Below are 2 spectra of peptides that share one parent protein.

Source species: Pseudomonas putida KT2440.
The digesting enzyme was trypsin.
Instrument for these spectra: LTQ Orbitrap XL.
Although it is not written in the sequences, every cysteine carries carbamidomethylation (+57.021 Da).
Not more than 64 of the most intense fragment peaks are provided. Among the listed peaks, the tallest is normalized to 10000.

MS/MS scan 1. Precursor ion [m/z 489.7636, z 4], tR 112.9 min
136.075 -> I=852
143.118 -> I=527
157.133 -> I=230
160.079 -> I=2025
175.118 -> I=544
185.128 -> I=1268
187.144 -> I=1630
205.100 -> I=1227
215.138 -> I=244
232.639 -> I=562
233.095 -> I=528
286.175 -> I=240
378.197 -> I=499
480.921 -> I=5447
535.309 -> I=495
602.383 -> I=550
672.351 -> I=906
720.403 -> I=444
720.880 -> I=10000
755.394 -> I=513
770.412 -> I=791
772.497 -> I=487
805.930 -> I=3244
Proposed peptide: MTIAVPAERVENEVNKR [90%]
Peak identities:
mz,ion
157.133,internal-IA-CO
175.118,y1+
185.128,internal-IA
187.144,internal-TI-CO
205.100,a2+
215.138,internal-TI
233.095,b2+
286.175,internal-TIA
480.921,y12+++
672.351,y11++
720.880,y12++
770.412,y13++
805.930,y14++

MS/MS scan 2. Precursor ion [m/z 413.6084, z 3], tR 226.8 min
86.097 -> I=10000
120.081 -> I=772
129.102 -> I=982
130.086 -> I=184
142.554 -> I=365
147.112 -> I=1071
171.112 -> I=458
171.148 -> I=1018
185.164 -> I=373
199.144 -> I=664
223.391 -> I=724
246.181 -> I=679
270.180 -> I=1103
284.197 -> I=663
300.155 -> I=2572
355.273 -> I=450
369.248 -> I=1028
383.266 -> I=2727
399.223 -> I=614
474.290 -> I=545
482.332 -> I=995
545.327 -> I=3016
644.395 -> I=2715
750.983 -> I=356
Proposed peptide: VVLGLIVAEVVK [99%]
Peak identities:
mz,ion
86.097,imm L/I
129.102,y1-H2O+
130.086,y1-NH3+
147.112,y1+
171.112,internal-LG
171.148,a2+
199.144,b2+
246.181,y2+
270.180,internal-VLG
284.197,internal-LGL
300.155,internal-VAE
369.248,b4+
383.266,internal-VLGL
399.223,internal-VAEV
474.290,y4+
482.332,b5+
545.327,y5+
644.395,y6+

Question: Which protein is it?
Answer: Trigger factor (tig, Q88KJ1).

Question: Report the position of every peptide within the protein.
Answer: MTIAVPAERVENEVNKR (15-31), VVLGLIVAEVVK (344-355).

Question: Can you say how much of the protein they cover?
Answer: The covered part amounts to 29 of 437 residues (7%).